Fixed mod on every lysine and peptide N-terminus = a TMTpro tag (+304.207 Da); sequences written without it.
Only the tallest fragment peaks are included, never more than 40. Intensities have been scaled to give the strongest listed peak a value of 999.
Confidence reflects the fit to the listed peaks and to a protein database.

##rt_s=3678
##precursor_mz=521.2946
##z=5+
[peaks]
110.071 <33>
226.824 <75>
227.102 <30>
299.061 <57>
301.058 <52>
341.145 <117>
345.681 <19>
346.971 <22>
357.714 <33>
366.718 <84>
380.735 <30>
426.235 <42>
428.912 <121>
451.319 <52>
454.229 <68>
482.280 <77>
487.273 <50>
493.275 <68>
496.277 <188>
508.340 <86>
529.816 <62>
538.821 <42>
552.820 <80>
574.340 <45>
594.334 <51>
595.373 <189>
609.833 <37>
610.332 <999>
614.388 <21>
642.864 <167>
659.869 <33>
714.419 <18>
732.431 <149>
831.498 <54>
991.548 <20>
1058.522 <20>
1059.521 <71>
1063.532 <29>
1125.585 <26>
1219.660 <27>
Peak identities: 451.32 y1 +K; 508.34 y2 +G; 595.37 y3 +S; 732.43 y4 +H; 366.72 y4^2+; 831.50 y5 +V; 529.82 y7^2+ +NI; 594.33 y8^2+ +E; 642.86 y9^2+ +P; 428.91 y9^3+; 380.74 b4^2+; 991.55 b7 +GSS; 496.28 b7^2+; 552.82 b8^2+ +L; 1219.66 b9 +D; 610.33 b9^2+; 659.87 b10^2+ +V; 714.42 y4-H2O; 357.71 y4-H2O^2+; 614.39 b3-NH3; 487.27 b7-H2O^2+; 227.10 int PE; 341.15 int PEN; 454.23 int PENI; 110.07 imm. H
Rank 1: RGIEGSSLDVPENIVHSGK
Probability: 99%
Molecular formula: C100[13C]14H190N28[15N]4O36
Precursor mass error: -0.2 ppm
Intensity explained: 80%
Backbone bonds with an ion: 12 of 18
Observed mass: 2601.437 Da

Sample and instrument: Proteins were digested with trypsin. The spectra were recorded on Orbitrap Fusion Lumos.